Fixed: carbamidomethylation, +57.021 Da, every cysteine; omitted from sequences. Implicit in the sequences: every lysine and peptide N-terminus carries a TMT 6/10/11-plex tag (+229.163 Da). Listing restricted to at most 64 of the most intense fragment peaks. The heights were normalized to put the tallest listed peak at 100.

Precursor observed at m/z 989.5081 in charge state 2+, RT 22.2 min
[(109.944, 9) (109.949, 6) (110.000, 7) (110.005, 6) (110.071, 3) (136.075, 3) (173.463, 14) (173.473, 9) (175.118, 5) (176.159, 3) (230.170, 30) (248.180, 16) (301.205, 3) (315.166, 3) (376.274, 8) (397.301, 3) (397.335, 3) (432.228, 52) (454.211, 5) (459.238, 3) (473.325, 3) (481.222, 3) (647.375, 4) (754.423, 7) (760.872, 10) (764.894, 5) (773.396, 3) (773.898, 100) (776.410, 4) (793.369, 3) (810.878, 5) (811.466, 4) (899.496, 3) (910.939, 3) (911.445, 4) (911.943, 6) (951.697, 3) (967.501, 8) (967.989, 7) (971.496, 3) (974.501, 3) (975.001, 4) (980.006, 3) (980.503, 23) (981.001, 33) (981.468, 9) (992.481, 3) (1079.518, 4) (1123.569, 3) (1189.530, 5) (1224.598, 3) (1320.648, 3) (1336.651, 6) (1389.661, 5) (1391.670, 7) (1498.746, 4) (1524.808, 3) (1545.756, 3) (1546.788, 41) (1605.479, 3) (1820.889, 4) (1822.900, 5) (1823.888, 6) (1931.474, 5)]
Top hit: SDPLSGISSEGYTGK + a sodium ion in place of a proton (+21.982 Da) (site open) [doubtful]
Interpreted peaks:
ion	m/z
Y immonium	136.075
tag ion	230.170
y1	376.274
b2	432.228
y5	754.423
y13-18^2+	764.894
y13^2+	773.898
b7	899.496
p-18^2+	980.503
p-17^2+	981.001
y7	992.481
y8	1079.518
b10	1224.598
y11	1336.651
y13	1546.788

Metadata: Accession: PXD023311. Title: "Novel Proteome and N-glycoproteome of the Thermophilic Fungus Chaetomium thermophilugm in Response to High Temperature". The sample comes from Thermochaetoides thermophila. Sample details: strain: CGMCC 3.17990; material: mycelium; medium: CCM medium; time: 3 days growth; temperature: 30, 50 and 55 °C mixed in one TMT set; fraction: 16. Protease for the digest: trypsin. Spectra from Q Exactive Plus, fragmentation method HCD.